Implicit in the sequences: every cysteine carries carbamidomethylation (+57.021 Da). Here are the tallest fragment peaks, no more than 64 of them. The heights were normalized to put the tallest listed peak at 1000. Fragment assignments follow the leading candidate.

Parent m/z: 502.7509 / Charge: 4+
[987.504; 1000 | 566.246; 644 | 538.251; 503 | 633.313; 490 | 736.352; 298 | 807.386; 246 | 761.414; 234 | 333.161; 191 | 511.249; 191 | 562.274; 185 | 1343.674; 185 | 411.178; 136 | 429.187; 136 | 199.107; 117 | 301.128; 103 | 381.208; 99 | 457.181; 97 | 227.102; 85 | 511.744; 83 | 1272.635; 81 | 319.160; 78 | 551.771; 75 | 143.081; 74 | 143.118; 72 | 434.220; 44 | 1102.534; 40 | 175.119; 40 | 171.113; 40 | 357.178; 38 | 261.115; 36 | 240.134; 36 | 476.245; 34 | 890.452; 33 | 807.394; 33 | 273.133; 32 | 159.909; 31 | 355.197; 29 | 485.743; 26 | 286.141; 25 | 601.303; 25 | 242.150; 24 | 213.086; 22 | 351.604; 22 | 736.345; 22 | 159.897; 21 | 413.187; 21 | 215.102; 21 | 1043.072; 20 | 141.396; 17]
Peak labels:
y1 175.119
y3 434.220
y4 562.274
y5 633.313
y6 761.414
y6^2+ 381.208
y7 890.452
y8 987.504
y9 1102.534
y9^2+ 551.771
y10^2+ 601.303
y11 1272.635
y12 1343.674
b2 301.128
b3 429.187
b4 566.246
b5^2+ 333.161
b6 736.352
b7 807.386
b9^2+ 511.249
y8-NH3^2+ 485.743
b3-H2O 411.178
a2 273.133
a4 538.251
int(AA) 143.081
int(VA-CO) 143.118
int(VA) 171.113
int(PE-CO) 199.107
int(DP) 213.086
int(VD) 215.102
int(PE) 227.102
int(VAA) 242.150
int(AVD) 286.141
int(PEK) 355.197
int(AAVD) 357.178
Putative IDs:
1. HYQHVAAVDPEKAQQMR: 99%
Modifications: none; Precursor mass error: +0.0 ppm; Matched intensity: 91%; Backbone bonds with an ion: 14 of 16; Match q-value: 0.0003; From protein: Amyloid beta precursor like protein 1 (APLP1, P51693); Position in protein: 430-446

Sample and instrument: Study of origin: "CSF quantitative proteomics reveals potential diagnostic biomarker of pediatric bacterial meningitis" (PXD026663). Sample: Homo sapiens. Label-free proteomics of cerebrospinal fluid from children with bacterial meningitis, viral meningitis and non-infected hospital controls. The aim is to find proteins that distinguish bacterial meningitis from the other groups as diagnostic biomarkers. Proteins were subjected to digestion with trypsin. What were the spectra measured on? Q Exactive. Fragment m/z values are singly charged equivalents where a charge could be assigned, and as recorded otherwise.